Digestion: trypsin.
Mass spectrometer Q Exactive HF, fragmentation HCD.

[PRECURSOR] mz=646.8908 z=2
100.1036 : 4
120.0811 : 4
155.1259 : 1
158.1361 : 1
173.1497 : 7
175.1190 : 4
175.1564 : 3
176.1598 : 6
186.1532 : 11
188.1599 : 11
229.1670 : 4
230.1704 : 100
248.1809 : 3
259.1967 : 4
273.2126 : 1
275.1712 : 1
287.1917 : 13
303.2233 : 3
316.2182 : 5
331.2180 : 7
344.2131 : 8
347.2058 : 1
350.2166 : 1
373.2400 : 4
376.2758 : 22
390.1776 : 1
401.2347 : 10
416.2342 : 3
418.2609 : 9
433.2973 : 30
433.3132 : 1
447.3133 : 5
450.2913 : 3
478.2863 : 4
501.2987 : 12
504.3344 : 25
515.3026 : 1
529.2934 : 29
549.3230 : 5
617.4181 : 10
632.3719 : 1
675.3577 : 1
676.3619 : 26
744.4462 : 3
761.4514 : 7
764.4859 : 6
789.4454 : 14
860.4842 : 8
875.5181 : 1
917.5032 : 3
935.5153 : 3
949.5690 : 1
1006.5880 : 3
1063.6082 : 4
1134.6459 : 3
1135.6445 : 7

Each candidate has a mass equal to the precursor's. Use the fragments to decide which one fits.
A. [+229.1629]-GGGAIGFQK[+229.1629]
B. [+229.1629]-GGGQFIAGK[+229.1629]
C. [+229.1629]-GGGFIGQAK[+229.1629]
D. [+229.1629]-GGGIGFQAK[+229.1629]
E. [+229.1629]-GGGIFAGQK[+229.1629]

It is B, [+229.1629]-GGGQFIAGK[+229.1629]. Counting the matched b and y ions gives 9 for A, 15 for B, 9 for C, 8 for D and 9 for E.

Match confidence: 99%
Matched peaks: 376.2758 [y1 +K[+229.1629]]; 433.2973 [y2 +G]; 504.3344 [y3 +A]; 617.4181 [y4 +I]; 764.4859 [y5 +F]; 949.5690 [y7 +GQ]; 1006.5880 [y8 +G]; 287.1917 [b1 +[+229.1629]-G]; 344.2131 [b2 +G]; 401.2347 [b3 +G]; 529.2934 [b4 +Q]; 676.3619 [b5 +F]; 789.4454 [b6 +I]; 860.4842 [b7 +A]; 917.5032 [b8 +G]; 875.5181 [y6-NH3]; 259.1967 [a1]; 316.2182 [a2]; 373.2400 [a3]; 501.2987 [a4]; 761.4514 [a6]; 390.1776 [internal GGQF]; 120.0811 [imm F]; 230.1704 [intact tag]